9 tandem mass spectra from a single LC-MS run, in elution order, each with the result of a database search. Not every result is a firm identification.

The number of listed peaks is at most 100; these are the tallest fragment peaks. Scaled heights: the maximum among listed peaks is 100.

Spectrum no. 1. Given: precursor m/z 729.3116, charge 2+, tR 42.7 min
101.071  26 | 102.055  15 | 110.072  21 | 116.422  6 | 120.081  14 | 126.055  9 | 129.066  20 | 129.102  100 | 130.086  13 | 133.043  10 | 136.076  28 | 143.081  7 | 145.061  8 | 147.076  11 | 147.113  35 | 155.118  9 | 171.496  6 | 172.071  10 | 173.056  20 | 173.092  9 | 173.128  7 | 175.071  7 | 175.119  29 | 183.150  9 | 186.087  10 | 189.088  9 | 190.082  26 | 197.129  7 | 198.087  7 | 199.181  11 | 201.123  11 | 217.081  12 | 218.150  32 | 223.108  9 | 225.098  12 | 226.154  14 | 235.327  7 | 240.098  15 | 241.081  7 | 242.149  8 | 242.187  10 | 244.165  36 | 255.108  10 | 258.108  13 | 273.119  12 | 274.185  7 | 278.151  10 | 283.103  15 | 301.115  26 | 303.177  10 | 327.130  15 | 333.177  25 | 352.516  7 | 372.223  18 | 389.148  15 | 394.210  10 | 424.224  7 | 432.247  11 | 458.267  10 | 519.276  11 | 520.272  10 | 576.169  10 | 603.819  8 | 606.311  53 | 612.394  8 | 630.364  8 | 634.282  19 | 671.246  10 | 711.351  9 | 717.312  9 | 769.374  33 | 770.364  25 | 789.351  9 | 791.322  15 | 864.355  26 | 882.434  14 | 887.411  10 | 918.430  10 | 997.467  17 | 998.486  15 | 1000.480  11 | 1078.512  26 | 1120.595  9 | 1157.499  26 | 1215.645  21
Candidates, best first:
* N[Deamidated]GQC[Carbamidomethyl]DLYSSVDAK [98%]
Bonds covered: 10 of 12
Order not shown by the fragments: N1-G2, C4-D5
Fragment annotation:
ion	m/z
imm. Q	101.07
y1-H2O	129.10
y1-NH3	130.09
imm. C(cam)	133.04
imm. Y	136.08
a2	145.06
y1	147.11
b2	173.06
y2-NH3	201.12
y2	218.15
a3	273.12
b3-H2O	283.10
b3	301.12
y3	333.18
int(C[Carbamidomethyl]DL)	389.15
y4	432.25
y5	519.28
b5	576.17
y6	606.31
y11-H2O^2+	634.28
b6-H2O	671.25
y7	769.37
y10	1157.50

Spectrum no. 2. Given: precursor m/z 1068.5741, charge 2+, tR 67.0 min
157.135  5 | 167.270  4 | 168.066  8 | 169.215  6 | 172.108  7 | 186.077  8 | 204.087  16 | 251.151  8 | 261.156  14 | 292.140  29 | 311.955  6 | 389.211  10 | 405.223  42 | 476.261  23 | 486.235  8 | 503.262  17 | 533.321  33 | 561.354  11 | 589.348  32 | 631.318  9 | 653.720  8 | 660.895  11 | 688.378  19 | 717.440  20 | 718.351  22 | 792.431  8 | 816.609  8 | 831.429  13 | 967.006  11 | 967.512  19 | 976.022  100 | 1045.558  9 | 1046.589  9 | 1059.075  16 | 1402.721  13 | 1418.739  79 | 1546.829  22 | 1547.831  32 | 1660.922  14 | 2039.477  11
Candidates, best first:
* ALPGHLKPFETLLSQNQGGK with an M+1 precursor [80%]
* none of these [20%]
Fragment annotation:
ion	m/z
a2	157.14
int(HL)	251.15
y3	261.16
int(PGH)	292.14
y4	389.21
int(LPGH)	405.22
b5	476.26
y5-NH3	486.24
y5	503.26
int(PGHLK)	533.32
a6	561.35
b6	589.35
y6	631.32
b7	717.44
y7	718.35
y8	831.43
y18-H2O^2+	967.01
y18-NH3^2+	967.51
y18^2+	976.02
y10	1045.56
parent-H2O^2+	1059.08
y13	1418.74
y14	1546.83
y14 iso1	1547.83

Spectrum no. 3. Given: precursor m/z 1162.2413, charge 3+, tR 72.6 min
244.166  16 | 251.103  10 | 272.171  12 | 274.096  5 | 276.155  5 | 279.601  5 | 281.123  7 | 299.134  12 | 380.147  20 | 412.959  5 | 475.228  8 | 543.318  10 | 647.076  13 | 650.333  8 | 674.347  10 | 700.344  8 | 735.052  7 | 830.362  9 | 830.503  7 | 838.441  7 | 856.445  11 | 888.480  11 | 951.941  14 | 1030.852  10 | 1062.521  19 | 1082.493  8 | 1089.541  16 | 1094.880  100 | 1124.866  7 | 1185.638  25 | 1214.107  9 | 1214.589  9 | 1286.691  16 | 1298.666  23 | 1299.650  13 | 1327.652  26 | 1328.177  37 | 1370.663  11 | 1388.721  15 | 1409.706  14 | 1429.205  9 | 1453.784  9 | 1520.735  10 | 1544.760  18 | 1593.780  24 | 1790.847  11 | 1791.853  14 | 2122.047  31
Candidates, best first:
* NSPPPSSYPSVEN[Deamidated]TGGAVAGPHPGGSLLPTDEGLPK [40%]
* none of these [60%]
Fragment annotation:
ion	m/z
y2	244.17
b3-H2O	281.12
b3	299.13
b5-H2O	475.23
y5	543.32
b8	830.36
y8-H2O	838.44
y8	856.45
y28^2+	1328.18
y29^2+	1409.71
y33^2+	1593.78

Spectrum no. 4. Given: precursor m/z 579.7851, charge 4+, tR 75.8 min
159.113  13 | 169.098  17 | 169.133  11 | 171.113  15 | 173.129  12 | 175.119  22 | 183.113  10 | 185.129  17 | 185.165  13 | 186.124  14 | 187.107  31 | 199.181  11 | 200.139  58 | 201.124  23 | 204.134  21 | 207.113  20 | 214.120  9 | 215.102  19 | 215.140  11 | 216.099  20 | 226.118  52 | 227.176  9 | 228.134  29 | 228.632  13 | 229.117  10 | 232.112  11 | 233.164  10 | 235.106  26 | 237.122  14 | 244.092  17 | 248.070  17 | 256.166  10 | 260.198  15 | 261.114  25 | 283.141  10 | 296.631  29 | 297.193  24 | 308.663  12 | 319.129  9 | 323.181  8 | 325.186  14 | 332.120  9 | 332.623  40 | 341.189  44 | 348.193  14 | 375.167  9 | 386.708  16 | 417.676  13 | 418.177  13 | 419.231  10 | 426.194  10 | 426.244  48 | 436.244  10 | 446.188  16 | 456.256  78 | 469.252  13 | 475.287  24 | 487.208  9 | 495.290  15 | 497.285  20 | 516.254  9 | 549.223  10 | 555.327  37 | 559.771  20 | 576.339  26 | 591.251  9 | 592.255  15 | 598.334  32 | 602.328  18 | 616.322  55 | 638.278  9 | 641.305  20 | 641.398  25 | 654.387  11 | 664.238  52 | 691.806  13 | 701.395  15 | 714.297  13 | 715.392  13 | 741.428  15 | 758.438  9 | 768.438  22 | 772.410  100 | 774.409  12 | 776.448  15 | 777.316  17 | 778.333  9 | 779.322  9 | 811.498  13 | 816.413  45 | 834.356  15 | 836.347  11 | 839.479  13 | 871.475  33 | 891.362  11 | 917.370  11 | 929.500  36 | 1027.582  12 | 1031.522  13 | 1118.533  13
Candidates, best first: no reliable match

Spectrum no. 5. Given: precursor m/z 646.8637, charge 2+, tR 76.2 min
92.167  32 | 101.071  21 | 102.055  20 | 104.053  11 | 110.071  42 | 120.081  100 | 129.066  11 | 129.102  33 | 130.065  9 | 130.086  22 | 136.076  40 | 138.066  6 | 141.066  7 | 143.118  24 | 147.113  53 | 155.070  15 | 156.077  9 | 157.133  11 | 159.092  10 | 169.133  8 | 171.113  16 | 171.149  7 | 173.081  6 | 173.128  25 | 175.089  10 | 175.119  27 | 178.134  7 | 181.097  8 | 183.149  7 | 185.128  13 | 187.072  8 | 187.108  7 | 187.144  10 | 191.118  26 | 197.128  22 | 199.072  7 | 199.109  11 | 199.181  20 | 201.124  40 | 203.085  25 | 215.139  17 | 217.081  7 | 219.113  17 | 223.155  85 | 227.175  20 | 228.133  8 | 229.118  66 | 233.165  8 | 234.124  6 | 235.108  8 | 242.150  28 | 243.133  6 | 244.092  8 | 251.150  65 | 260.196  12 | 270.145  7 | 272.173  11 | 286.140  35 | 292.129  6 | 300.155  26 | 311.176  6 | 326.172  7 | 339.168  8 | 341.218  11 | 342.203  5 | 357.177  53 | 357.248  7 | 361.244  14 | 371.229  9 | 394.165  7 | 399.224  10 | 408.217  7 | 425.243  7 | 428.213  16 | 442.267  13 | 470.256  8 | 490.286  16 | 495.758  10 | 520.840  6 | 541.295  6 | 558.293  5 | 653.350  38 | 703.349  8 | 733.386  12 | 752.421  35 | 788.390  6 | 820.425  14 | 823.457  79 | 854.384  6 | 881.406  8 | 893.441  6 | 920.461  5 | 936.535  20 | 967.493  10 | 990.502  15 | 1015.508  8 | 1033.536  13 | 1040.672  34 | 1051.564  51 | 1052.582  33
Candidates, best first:
* AGIDLAVYETLK [99%]
Bonds covered: 10 of 11
Order not shown by the fragments: A1-G2
Fragment annotation:
ion	m/z
a2	101.07
imm. E	102.06
b2	129.07
y1-H2O	129.10
y1-NH3	130.09
imm. Y	136.08
y1	147.11
b3	242.15
y2	260.20
int(GID)	286.14
int(DLA)	300.16
b4-H2O	339.17
int(IDL)	342.20
b4	357.18
y3	361.24
int(GIDL)	399.22
a5	442.27
b5	470.26
y4	490.29
b6	541.30
y5	653.35
y6	752.42
y7	823.46
y8	936.54
b10-H2O	1015.51
y9	1051.56

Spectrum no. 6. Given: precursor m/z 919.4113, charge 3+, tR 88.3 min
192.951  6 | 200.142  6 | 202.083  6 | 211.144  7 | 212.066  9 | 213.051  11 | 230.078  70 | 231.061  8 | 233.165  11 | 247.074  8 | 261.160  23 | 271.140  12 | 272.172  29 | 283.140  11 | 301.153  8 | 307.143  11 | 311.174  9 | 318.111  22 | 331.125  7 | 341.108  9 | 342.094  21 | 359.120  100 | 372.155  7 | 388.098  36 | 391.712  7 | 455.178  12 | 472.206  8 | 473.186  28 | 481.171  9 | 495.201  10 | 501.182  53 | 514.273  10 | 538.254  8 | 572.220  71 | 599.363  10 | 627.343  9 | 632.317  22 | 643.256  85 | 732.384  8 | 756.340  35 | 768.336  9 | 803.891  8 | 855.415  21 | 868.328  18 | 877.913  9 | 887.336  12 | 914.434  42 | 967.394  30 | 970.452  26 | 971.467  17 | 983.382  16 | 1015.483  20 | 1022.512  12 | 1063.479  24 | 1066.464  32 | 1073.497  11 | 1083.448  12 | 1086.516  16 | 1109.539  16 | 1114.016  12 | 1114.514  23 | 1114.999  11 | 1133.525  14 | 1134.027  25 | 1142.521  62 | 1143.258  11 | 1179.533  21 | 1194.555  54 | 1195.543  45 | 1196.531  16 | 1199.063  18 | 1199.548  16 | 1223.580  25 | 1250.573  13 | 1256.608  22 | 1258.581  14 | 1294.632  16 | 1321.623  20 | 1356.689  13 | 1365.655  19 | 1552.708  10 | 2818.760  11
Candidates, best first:
* DNEIGTWSDWSVAAHATPWTEEPR with an M+1 precursor [80%]
* none of these [20%]
Fragment annotation:
ion	m/z
a2	202.08
b2-H2O	212.07
b2-NH3	213.05
b2	230.08
y2	272.17
a3	331.13
b3-H2O	341.11
b3-NH3	342.09
b3	359.12
b4-NH3	455.18
b4	472.21
y7	914.43
y17^2+	970.45
y8	1015.48
y18^2+	1063.48
y9	1086.52
y19^2+	1114.02
y19^2+ iso1	1114.51
y20-H2O^2+	1133.53
y20-NH3^2+	1134.03
y20^2+	1142.52
y21^2+	1199.06
y10	1223.58
y11	1294.63
y12	1365.66

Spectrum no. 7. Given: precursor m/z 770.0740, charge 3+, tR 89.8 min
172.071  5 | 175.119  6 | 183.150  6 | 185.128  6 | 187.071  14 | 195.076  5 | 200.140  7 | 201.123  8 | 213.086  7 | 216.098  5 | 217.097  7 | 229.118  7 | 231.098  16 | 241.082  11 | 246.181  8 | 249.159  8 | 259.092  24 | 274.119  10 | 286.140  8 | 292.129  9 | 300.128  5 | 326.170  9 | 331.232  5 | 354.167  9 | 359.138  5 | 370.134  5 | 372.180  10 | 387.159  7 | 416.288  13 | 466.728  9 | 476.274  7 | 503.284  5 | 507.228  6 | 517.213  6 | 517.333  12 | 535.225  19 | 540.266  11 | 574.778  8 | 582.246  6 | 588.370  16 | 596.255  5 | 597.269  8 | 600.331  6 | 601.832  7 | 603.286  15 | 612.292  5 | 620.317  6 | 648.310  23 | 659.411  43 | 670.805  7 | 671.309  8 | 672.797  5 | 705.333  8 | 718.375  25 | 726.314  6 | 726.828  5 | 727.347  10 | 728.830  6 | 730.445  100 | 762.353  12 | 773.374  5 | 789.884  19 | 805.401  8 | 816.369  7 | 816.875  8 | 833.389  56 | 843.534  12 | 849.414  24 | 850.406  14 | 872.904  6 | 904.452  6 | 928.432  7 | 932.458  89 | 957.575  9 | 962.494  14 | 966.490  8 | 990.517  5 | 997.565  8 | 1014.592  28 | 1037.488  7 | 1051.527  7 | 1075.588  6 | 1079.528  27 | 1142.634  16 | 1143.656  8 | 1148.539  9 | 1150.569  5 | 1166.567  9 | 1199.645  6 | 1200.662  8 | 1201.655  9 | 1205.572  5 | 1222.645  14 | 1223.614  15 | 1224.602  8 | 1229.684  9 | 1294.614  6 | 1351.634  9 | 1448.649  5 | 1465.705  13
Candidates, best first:
* EQAS[Dehydrated]HLGGAVFSGAGNIAAATGLVK [75%]
* E[Dehydrated]QASHLGGAVFSGAGNIAAATGLVK [10%]
* none of these [15%]
These differ only in where the modification sits.
Fragment annotation, taking the likeliest candidate:
ion	m/z
int(GN)	172.07
int(IA)	185.13
int(SGA)	216.10
b2-NH3	241.08
y2	246.18
int(FSG-H2O)	274.12
int(FSG)	292.13
int(GAGN)	300.13
y4	416.29
b10^2+	466.73
a5	507.23
b5-H2O	517.21
y5	517.33
b5	535.23
b11^2+	540.27
b12-H2O^2+	574.78
y6	588.37
b13-H2O^2+	603.29
b13^2+	612.29
a6	620.32
b6	648.31
y7	659.41
b7	705.33
y8	730.45
b8	762.35
b17^2+	789.88
b9-NH3	816.37
b9	833.39
y9	843.53
b10	932.46
y10	957.58
y11-NH3	997.57
y11	1014.59
a11	1051.53
b11	1079.53
b12-H2O	1148.54
b12	1166.57
b13-H2O	1205.57
y14	1229.68
b14	1294.61
b15	1351.63
b16-NH3	1448.65

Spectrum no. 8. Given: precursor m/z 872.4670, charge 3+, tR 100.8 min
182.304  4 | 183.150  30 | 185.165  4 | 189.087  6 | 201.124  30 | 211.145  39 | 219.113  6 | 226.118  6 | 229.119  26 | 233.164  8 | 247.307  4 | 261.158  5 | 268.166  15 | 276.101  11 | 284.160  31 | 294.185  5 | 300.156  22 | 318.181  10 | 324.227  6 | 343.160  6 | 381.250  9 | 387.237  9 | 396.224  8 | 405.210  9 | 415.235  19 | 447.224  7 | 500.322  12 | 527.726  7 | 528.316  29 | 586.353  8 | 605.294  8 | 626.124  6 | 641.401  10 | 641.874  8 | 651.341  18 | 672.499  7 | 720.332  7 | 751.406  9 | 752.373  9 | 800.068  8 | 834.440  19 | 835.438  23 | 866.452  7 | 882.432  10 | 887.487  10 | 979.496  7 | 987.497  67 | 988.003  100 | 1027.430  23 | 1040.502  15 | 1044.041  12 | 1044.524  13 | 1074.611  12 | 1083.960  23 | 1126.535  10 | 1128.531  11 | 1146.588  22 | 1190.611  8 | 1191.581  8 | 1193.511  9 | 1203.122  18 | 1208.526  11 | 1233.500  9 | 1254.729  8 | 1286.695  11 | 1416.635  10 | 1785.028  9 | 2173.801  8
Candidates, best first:
* IPIGFIPLGQTSSLSHTLFAESGNK with an M+1 precursor [50%]
* IPIGFIPLGQ[Deamidated]TSSLSHTLFAESGNK [15%]
* none of these [35%]
Either deamidation, or the instrument picked a heavier isotope.
Fragment annotation, taking the likeliest candidate:
ion	m/z
a2	183.15
b2	211.15
y2	261.16
int(PIG)	268.17
y3	318.18
b3	324.23
b4	381.25
int(PLGQ)	396.22
y4	405.21
int(PIGF)	415.24
a5	500.32
b5	528.32
y6	605.29
b6	641.40
y24^3+	834.44
parent-NH3^3+	866.45
y17^2+	882.43
y19^2+	987.50
y19^2+ iso1	988.00
y20^2+	1044.04

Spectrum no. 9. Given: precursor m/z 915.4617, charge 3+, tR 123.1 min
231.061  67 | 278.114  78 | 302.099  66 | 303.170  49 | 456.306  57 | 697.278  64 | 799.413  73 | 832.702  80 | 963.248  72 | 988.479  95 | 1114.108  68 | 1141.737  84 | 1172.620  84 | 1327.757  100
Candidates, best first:
* DDTDLGALAAEIEGAGAAKEQEPQKSK with an M+2 precursor [45%]
* DDAVPNLIQLITNSVEM[Oxidation]HAYTVQR with an M+1 precursor [5%]
* none of these [50%]
The evidence is split between these peptides.
Fragment annotation, taking the likeliest candidate:
ion	m/z
b2	231.06
y10	1172.62

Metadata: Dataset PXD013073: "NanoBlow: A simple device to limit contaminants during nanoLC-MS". The sample was prepared from Mus musculus. The sample: material: brain tryptic digest; dose: 100 ng peptide injected. The digestion used trypsin. Instrument and fragmentation method: Q Exactive, HCD.